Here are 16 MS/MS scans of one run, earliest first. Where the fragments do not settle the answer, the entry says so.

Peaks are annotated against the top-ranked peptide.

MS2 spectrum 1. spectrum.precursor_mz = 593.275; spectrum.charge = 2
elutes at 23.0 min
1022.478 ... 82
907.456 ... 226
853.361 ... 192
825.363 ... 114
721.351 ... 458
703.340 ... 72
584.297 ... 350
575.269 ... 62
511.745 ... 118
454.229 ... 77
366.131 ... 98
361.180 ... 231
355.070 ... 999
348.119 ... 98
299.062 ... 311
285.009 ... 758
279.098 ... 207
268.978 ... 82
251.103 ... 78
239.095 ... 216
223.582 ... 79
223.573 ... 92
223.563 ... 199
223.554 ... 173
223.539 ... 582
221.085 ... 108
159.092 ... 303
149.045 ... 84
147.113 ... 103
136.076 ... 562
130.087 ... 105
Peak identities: y1 +K (147.11), y4 +GH[Carbamidomethyl]W (584.30), y5 +H (721.35), y5²⁺ (361.18), y7 +SV (907.46), y7²⁺ (454.23), y8 +D (1022.48), y8²⁺ (511.75), b2 +YD (279.10), b3 +S (366.13), b7 (853.36), y1-NH3 (130.09), b3-H2O (348.12), a2 (251.10), a7 (825.36), Imm-Y (136.08), Imm-W (159.09)
Assignment: YDSVHGH[Carbamidomethyl]WK
Match confidence: 70%

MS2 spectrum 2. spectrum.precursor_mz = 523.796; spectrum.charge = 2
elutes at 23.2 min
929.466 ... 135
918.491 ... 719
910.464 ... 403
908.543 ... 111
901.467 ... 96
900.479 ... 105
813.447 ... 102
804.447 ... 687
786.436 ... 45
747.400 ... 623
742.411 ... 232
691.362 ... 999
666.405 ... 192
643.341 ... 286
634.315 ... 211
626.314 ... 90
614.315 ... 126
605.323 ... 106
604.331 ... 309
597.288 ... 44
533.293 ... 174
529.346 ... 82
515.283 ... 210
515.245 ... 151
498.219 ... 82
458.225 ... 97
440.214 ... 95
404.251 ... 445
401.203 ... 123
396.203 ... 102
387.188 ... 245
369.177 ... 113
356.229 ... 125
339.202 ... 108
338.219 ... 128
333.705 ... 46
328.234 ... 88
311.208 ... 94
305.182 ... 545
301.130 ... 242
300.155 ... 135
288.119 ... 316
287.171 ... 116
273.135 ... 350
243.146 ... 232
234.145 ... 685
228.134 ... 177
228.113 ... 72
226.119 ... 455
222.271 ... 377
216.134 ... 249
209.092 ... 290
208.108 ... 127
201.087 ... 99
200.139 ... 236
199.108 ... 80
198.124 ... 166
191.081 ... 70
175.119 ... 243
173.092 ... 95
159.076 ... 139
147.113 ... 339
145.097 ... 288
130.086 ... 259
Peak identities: nothing assigned
Assignment: unassigned

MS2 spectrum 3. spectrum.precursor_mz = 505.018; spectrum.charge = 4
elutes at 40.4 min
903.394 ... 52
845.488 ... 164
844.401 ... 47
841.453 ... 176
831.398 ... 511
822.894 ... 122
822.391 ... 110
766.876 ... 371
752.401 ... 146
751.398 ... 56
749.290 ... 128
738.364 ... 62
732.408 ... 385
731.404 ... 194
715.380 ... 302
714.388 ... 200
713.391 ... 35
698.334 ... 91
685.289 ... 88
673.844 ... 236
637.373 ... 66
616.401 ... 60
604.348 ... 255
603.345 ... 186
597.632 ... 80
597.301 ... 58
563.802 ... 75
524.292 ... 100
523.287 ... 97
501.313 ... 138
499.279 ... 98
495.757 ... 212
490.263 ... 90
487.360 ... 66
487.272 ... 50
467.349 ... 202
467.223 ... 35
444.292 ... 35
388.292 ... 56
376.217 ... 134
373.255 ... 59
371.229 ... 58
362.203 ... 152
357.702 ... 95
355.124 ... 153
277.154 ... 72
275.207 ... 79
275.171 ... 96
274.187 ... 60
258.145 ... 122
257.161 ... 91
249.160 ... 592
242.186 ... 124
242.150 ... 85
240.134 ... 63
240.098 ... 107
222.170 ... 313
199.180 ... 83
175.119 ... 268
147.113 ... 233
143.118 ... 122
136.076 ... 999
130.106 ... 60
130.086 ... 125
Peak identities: y1 +R (175.12), y2 +V (274.19), y3 +V (373.26), y4 +A (444.29), y5 +G (501.31), y8 +PNE (841.45), y9²⁺ +R (499.28), y10²⁺ +E (563.80), y12²⁺ +GY (673.84), y13²⁺ +E (738.36), y14²⁺ +G (766.88), y15²⁺ +E (831.40), y16³⁺ +K (597.30), y2-NH3 (257.16), a2 (199.18), internal LKE (371.23), Imm-Y (136.08), y16³⁺ isotope (597.63)
Assignment: ILKEGEGYERPNEGAVVR isolated at M+1
Match confidence: 99%
Monoisotopic mass: 2015.0436 Da
Stretches of unproven order: G7-Y8, P11-E13

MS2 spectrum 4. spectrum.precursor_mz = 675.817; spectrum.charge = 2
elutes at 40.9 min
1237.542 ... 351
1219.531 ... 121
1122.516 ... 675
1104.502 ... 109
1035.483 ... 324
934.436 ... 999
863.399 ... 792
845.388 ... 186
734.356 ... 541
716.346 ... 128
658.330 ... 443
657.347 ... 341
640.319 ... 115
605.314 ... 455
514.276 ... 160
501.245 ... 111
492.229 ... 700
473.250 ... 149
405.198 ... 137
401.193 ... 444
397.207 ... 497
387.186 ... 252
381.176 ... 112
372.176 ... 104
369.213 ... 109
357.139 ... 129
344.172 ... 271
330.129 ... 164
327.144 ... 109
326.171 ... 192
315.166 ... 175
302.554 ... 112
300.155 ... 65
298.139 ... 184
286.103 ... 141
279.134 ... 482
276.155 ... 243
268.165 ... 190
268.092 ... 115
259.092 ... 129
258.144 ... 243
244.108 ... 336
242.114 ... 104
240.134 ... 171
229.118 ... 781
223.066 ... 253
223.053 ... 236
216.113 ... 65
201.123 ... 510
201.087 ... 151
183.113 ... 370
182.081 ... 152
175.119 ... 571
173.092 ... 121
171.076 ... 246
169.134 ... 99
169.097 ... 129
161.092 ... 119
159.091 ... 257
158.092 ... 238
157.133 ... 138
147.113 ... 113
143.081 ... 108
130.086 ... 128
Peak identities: nothing assigned
Assignment: no peptide assigned

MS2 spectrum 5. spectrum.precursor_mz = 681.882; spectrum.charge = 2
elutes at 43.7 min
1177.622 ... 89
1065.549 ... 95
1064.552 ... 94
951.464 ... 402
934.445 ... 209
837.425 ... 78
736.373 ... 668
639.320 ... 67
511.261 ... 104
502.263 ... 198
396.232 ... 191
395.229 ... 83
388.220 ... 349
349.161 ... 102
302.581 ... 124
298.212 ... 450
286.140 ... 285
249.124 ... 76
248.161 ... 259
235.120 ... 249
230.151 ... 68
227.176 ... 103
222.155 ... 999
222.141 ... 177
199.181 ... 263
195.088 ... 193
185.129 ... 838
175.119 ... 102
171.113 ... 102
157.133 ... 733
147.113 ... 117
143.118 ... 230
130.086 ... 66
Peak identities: y1 +K (147.11), y4 +PSG (388.22), y5 +N (502.26), y6 +H (639.32), y7 +P (736.37), y8 +T (837.43), y9 +N (951.46), y10 +I (1064.55), y11 +L (1177.62), b2 +AI (185.13), b3 +L (298.21), y1-NH3 (130.09), y9-NH3 (934.45), a2 (157.13), internal IL-CO (199.18), internal IL (227.18), internal PH (235.12), internal PHN (349.16), y10 isotope (1065.55)
Assignment: AILINTPHNPSGK isolated at M+1
Match confidence: 99%
Monoisotopic mass: 1360.7463 Da
Stretches of unproven order: A1-I2, P10-G12

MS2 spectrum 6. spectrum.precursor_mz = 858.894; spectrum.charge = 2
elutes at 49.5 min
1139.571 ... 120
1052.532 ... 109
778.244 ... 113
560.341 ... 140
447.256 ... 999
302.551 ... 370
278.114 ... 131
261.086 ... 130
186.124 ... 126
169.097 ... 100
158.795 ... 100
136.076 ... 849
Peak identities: y4 (447.26), y5 +I (560.34), y10 (1052.53), y11 +S (1139.57), b2 +YN (278.11), b2-NH3 (261.09), Imm-Y (136.08)
Assignment: YNDGQSGYSNAIK[Carbamidomethyl]GSV
Match confidence: 35%

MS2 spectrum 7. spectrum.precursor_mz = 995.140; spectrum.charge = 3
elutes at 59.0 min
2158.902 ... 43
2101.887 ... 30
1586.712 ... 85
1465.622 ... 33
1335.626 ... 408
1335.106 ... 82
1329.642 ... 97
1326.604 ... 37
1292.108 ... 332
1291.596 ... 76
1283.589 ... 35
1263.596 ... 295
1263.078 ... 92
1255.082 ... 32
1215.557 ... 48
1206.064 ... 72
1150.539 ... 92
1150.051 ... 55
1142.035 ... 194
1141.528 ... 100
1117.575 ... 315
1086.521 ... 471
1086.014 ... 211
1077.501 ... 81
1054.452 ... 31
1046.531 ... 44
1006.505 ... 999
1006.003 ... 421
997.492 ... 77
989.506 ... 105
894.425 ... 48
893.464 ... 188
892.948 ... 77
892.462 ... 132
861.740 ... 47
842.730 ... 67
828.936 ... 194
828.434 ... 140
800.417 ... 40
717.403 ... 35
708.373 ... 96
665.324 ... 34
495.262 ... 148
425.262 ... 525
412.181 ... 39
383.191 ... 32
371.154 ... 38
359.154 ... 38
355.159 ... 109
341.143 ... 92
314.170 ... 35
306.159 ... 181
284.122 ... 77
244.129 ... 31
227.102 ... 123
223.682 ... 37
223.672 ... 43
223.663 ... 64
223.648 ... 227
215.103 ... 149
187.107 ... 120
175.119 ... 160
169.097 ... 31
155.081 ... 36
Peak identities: y1 +R (175.12), y3 +HL (425.26), y6 +PAD (708.37), y8 +PS (892.46), y9 +P (989.51), y9²⁺ (495.26), y10 +G (1046.53), y11 +A (1117.58), y13 +PD (1329.64), y13²⁺ (665.32), y16²⁺ +GRL (828.43), y17²⁺ +E (892.95), y19²⁺ +PE (1006.00), y20²⁺ +C[Carbamidomethyl] (1086.01), y21²⁺ +Q (1150.05), y23²⁺ +PE (1263.08), y24²⁺ +G (1291.60), y25²⁺ +S (1335.11), b2 +VD (215.10), b3 +V (314.17), y12-NH3 (1215.56), y19-NH3²⁺ (997.49), y20-NH3²⁺ (1077.50), y21-NH3²⁺ (1141.53), y22-NH3²⁺ (1206.06), y25-NH3²⁺ (1326.60), b4-H2O (383.19), a2 (187.11), internal GP (155.08), internal PA (169.10), internal PE (227.10), internal VSG (244.13), internal GPE (284.12), internal PDAG (341.14), internal PEQ (355.16), internal DVSG (359.15), internal SGPE (371.15), internal GPEQ (412.18), y16²⁺ isotope (828.94), y8 isotope (893.46), y19²⁺ isotope (1006.51), y20²⁺ isotope (1086.52), y21-NH3²⁺ isotope (1142.04), y24²⁺ isotope (1292.11)
Assignment: VDVSGPEQC[Carbamidomethyl]PEEGRLPDAGPPSPADHLR isolated at M+1
Match confidence: 99%
Monoisotopic mass: 2981.3937 Da
Stretches of unproven order: V1-D2, P6-E7, P10-E11, G13-L15, P16-D17, P21-S22, P23-D25, H26-L27

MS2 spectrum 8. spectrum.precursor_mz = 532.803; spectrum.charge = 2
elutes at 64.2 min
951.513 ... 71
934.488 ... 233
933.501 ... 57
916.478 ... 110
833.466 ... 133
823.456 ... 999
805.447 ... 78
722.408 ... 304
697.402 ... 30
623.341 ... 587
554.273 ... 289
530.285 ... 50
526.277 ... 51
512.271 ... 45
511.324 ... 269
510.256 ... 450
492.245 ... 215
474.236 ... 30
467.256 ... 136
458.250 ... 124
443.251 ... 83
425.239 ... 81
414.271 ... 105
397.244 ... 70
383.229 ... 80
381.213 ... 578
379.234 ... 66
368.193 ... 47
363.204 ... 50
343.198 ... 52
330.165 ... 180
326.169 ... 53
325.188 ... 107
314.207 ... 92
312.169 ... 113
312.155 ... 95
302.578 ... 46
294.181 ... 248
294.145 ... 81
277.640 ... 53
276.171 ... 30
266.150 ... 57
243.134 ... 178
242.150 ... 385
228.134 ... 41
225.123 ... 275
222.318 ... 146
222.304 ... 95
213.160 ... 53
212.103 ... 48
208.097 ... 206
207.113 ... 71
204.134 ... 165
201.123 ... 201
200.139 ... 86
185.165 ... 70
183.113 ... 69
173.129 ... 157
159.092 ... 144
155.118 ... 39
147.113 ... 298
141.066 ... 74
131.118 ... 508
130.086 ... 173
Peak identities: nothing assigned
Assignment: no confident match

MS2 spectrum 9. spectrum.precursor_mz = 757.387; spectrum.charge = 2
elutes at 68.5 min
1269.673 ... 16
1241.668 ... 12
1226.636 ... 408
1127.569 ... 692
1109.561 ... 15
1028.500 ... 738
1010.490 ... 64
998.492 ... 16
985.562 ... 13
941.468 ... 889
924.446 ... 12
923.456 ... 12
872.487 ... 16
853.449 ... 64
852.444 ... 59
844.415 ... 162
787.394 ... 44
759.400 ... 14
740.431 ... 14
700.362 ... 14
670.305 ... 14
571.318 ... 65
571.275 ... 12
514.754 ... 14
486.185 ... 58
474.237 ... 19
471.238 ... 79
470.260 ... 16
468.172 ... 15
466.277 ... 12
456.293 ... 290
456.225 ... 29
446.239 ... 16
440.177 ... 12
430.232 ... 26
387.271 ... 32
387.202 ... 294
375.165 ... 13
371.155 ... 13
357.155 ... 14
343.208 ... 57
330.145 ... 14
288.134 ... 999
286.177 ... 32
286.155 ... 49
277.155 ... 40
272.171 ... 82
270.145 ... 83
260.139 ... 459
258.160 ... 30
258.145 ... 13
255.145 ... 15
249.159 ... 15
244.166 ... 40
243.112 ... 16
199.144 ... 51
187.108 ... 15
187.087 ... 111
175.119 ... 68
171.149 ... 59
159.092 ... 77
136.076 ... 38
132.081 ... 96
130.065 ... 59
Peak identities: nothing assigned
Assignment: unassigned

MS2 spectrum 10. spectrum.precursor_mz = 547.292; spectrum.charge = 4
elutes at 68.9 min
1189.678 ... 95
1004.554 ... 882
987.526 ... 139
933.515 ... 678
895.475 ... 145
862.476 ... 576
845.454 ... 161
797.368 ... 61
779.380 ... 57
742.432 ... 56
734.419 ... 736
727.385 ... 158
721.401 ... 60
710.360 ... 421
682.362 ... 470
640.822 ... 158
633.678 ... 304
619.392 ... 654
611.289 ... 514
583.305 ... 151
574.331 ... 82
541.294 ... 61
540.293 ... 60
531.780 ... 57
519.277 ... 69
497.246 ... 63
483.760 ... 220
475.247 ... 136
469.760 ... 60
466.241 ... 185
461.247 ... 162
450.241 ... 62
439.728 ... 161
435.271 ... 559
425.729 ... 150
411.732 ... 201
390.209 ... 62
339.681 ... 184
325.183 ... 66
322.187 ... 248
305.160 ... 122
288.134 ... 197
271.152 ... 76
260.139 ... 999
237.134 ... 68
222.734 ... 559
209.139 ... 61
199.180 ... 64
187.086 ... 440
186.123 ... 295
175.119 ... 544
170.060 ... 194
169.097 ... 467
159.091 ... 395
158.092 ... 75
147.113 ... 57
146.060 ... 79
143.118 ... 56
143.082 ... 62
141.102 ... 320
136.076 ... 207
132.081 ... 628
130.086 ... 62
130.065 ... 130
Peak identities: y1 +R (175.12), y2 +F (322.19), y3 +L (435.27), y5 +AL (619.39), y6 +D (734.42), y7 +Q (862.48), y8 +A (933.52), y9 +A (1004.55), y10 +K[Carbamidomethyl] (1189.68), y17³⁺ (633.68), b2 +TW (288.13), y1-NH3 (158.09), y2-NH3 (305.16), y7-NH3 (845.45), y9-NH3 (987.53), a2 (260.14), internal AA (143.08), internal GGR (271.15), internal RPEN (497.25), Imm-W (159.09)
Assignment: TWGGRPENVK[Carbamidomethyl]AAQDALLFR
Match confidence: 70%
Other possibilities: TWGGRPE[Carbamidomethyl]NVKAAQDALLFR [5%]

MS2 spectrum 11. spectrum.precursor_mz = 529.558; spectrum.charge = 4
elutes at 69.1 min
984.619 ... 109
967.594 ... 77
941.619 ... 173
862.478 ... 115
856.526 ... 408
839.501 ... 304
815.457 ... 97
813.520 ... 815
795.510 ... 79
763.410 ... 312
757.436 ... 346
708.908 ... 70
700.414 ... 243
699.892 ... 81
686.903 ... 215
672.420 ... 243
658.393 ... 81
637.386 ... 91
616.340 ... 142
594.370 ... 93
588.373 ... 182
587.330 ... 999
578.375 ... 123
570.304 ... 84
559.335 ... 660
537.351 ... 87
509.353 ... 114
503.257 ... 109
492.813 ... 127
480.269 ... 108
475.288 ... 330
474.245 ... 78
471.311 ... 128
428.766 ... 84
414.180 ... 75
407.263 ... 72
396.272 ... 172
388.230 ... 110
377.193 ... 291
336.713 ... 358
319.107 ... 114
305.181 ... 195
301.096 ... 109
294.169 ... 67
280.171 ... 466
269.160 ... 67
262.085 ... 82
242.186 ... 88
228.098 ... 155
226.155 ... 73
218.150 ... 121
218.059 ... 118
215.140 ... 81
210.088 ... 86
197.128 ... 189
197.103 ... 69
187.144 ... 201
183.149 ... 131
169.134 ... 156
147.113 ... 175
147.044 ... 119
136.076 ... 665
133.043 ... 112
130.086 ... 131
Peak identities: y1 +K (147.11), y2 +A (218.15), y3 +S (305.18), y5 +GL (475.29), y6 +L (588.37), y8 +PK (813.52), y8²⁺ (407.26), y9 +K[Carbamyl] (984.62), y9²⁺ (492.81), b3 +YGR (377.19), b4 +P (474.25), b5 +L (587.33), b5²⁺ (294.17), b6 +L (700.41), b7 +G (757.44), y1-NH3 (130.09), y8-H2O (795.51), y9-NH3 (967.59), y13-NH3²⁺ (699.89), b5-NH3 (570.30), a5 (559.34), a6 (672.42), internal TI-CO (187.14), internal TI-H2O (197.13), internal TI (215.14), internal GC[Carbamidomethyl] (218.06), internal PK (226.16), internal KL (242.19), internal C[Carbamidomethyl]T (262.09), internal K[Carbamyl]P (269.16), internal GC[Carbamidomethyl]T-H2O (301.10), internal GC[Carbamidomethyl]T (319.11), Imm-C(cam) (133.04), Imm-Y (136.08)
Assignment: YGRPLLGC[Carbamidomethyl]TIK[Carbamyl]PKLGLSAK
Match confidence: 70%
Other possibilities: YGRPLLGC[Carbamidomethyl]TIKPK[Carbamyl]LGLSAK [15%]

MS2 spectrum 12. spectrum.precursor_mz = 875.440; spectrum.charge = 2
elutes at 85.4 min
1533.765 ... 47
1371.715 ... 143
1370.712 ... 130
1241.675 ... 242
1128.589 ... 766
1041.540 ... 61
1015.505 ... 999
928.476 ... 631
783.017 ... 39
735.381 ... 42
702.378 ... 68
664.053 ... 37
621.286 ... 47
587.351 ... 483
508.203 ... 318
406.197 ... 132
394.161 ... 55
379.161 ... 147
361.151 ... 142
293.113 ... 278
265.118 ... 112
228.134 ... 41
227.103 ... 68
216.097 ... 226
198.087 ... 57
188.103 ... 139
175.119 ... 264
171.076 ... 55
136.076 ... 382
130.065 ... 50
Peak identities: y1 +R (175.12), y5 (587.35), y6 +D (702.38), y8 +PE (928.48), y9 +S (1015.51), y10 +I (1128.59), y11 +I (1241.68), y12 +E (1370.71), y13 +Y (1533.77), b2 +NT (216.10), b3 +Y (379.16), b4 +E (508.20), b5 +I (621.29), b2-H2O (198.09), b3-H2O (361.15), a2 (188.10), internal PE (227.10), internal TY (265.12), internal YE (293.11), internal TYE (394.16), internal YEI (406.20), Imm-Y (136.08), y12 isotope (1371.72)
Assignment: NTYEIISPEDIGLER isolated at M+1
Match confidence: 99%
Monoisotopic mass: 1747.8628 Da
Stretches of unproven order: N1-T2, P8-E9, I11-E14

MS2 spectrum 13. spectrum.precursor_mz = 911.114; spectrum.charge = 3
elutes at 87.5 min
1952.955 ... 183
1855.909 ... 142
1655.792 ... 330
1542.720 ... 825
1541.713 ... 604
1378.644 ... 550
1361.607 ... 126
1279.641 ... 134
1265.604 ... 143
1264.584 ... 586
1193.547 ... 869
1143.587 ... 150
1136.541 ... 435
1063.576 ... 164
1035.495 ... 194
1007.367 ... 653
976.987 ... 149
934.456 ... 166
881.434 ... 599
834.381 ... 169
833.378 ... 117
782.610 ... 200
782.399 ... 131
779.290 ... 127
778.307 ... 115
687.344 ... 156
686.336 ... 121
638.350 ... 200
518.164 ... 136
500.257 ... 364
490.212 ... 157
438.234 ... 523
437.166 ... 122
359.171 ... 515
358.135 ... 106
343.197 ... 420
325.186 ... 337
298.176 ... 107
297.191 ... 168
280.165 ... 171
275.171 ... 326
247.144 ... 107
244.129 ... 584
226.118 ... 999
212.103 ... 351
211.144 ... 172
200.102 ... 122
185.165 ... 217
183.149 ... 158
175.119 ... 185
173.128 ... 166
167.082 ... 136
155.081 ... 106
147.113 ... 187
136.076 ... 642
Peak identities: y1 +R (175.12), y4 +SHT (500.26), y5 +W (686.34), y7 +FT (934.46), y8 +T (1035.50), y9 +T (1136.54), y11 +NQ (1378.64), y12 +Y (1541.71), b3 +AAT (244.13), b4 +V (343.20), y11-NH3 (1361.61), b3-H2O (226.12), b4-H2O (325.19), internal PSI-H2O (280.17), internal PSI (298.18), internal YGDT (437.17), Imm-Y (136.08), y5 isotope (687.34), y12 isotope (1542.72)
Assignment: AATVYGDTPSIIYNQTTFTWSHTR isolated at M+1
Match confidence: 90%
Monoisotopic mass: 2729.3085 Da
Stretches of unproven order: A1-T3, Y5-I12, N14-Q15, F18-T19, S21-T23

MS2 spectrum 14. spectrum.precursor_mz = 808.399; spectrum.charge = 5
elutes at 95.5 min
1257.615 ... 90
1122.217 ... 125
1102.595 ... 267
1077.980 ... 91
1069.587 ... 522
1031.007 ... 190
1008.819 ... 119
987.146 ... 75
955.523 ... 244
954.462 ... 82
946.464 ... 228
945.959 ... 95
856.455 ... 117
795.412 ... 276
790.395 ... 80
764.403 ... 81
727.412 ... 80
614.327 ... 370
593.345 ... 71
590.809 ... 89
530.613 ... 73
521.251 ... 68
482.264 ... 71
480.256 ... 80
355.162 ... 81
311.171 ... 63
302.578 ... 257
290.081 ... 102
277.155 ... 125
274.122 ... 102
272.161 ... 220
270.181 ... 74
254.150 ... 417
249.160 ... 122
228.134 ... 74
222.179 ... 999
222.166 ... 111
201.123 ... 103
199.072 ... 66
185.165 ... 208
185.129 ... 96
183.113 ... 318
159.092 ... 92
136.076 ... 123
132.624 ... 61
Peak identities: y4 (480.26), y5 +L (593.35), y9 (1069.59), y14²⁺ (795.41), y14³⁺ (530.61), y17²⁺ +GED (945.96), y19²⁺ +GL (1031.01), b2 +IS (201.12), b3 +A (272.16), y10-NH3²⁺ (590.81), b2-H2O (183.11), b3-H2O (254.15), internal AGV (228.13), internal GVI (270.18), Imm-Y (136.08), y17²⁺ isotope (946.46)
Assignment: ISALC[Carbamidomethyl]EAGVIYVM[Oxidation]THDSIGLGEDGPTHQPIEHLASFR isolated at M+1
Match confidence: 55%

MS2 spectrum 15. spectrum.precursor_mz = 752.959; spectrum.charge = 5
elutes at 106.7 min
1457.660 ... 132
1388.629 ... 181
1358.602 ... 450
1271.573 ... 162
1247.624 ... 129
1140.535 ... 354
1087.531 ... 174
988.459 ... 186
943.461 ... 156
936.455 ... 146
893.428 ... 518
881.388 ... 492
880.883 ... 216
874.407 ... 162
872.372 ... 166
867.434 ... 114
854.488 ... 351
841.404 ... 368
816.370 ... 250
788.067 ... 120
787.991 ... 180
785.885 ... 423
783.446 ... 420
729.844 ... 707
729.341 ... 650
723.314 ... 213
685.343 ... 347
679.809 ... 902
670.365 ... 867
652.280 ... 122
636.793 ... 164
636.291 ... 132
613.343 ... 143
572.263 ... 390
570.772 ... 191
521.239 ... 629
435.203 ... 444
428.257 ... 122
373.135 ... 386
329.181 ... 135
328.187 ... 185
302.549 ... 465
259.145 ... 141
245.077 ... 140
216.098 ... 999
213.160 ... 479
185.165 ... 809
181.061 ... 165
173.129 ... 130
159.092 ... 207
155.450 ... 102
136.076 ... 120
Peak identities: y3 +C[Carbamidomethyl]QK (435.20), y4 +H (572.26), y5 +L (685.34), y7 +NH (936.46), y9 +GF (1140.54), y9²⁺ (570.77), y10 +M (1271.57), y10²⁺ (636.29), y11 +S (1358.60), y11²⁺ (679.81), y12 +V (1457.66), y12²⁺ (729.34), y13²⁺ +L (785.89), y15²⁺ +SQ (893.43), b2 +VL (213.16), b3 +D (328.19), b12 (1388.63), b14²⁺ +NE (816.37), b15²⁺ +E (880.88), y14-NH3²⁺ (841.40), b15-NH3²⁺ (872.37), a2 (185.17), internal SQ (216.10), internal DE (245.08), internal SQL (329.18), internal NEE (373.14), Imm-W (159.09), y10²⁺ isotope (636.79), y12²⁺ isotope (729.84), b15²⁺ isotope (881.39)
Assignment: VLDEEDSNKTWANEEIVSQLVSMGFNHLHC[Carbamidomethyl]QK isolated at M+3
Match confidence: 90%
Monoisotopic mass: 3756.7512 Da
Stretches of unproven order: V1-L2, E4-A12, N13-E14, I16-V17, S18-Q19, G24-F25, N26-H27, C30-K32

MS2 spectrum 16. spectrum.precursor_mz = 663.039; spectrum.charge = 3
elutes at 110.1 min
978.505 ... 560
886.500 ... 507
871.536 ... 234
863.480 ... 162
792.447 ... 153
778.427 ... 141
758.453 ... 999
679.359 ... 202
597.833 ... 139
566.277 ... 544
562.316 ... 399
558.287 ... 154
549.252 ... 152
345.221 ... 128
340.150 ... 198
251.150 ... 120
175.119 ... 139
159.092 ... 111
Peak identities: y1 +R (175.12), y4 +PYM (566.28), y5 +I (679.36), y6 +L (792.45), y7 +A (863.48), y8 +D (978.51), y9²⁺ +H (558.29), b6 (758.45), b7 +L (871.54), b9²⁺ +HD (562.32), b10²⁺ +A (597.83), y4-NH3 (549.25), internal LH (251.15)
Assignment: RLFILDLHDALIPYMR isolated at M+1
Match confidence: 99%
Monoisotopic mass: 1985.0921 Da
Stretches of unproven order: R1-D6, P13-M15

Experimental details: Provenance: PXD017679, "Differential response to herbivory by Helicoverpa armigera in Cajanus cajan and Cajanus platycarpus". The sample analysed here came from Cajanus cajan. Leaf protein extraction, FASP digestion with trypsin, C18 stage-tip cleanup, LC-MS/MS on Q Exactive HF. Sample details: material: leaf. Cleavage enzyme: trypsin. Acquisition was done on Q Exactive HF.